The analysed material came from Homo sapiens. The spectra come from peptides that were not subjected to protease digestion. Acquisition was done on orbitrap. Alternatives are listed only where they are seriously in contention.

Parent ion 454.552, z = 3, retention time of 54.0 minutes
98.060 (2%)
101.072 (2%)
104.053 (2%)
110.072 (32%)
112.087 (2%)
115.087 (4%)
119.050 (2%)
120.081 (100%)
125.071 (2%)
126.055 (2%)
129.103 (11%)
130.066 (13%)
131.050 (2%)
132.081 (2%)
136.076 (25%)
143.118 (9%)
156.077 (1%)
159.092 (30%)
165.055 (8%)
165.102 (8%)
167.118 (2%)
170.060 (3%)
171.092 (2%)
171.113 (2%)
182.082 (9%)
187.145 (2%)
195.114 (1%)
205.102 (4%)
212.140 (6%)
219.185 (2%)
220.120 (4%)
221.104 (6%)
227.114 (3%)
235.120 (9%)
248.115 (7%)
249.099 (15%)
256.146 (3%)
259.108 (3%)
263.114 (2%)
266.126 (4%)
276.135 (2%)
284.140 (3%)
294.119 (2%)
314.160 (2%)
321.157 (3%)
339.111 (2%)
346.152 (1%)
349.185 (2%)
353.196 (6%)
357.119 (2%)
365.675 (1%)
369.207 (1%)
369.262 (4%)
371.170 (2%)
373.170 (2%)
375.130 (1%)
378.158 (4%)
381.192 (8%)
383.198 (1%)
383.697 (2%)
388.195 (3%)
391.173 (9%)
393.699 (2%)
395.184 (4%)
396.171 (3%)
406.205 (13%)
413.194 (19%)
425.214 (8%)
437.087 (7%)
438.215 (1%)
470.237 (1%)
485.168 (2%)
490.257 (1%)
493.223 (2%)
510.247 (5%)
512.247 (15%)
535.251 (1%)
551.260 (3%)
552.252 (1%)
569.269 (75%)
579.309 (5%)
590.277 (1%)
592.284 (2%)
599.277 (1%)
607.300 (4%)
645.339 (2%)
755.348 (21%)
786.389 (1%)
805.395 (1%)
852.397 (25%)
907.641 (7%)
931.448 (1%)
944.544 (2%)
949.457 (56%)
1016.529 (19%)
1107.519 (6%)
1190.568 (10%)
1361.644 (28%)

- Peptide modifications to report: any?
  The answer is no.

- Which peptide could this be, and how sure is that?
  FQHPPWGSSRY
Match confidence: very strong

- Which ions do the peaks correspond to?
  182.082: y1
425.214: y3
512.247: y4
569.269: y5
755.348: y6
852.397: y7
949.457: y8
276.135: b2
413.194: b3
510.247: b4
607.300: b5
321.157: y2-NH3
248.115: y4-NH3 2+
551.260: y5-H2O
931.448: y8-H2O
535.251: y9-NH3 2+
599.277: y10-NH3 2+
259.108: b2-NH3
395.184: b3-H2O
396.171: b3-NH3
493.223: b4-NH3
590.277: b5-NH3
579.309: a5
1361.644: parent
167.118: internal-PP-CO
195.114: internal-PP
235.120: internal-HP
256.146: internal-PW-CO
266.126: internal-QH
284.140: internal-PW
381.192: internal-PPW
388.195: internal-GSSR
438.215: internal-PPWG
101.072: immonium Q
110.072: immonium H
112.087: immonium R-NH3
120.081: immonium F
136.076: immonium Y
159.092: immonium W

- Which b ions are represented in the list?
  b2, b3, b4 and b5.

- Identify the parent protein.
  Bromo adjacent homology domain-containing 1 protein (BAHD1, Q8TBE0), residues 428 to 438.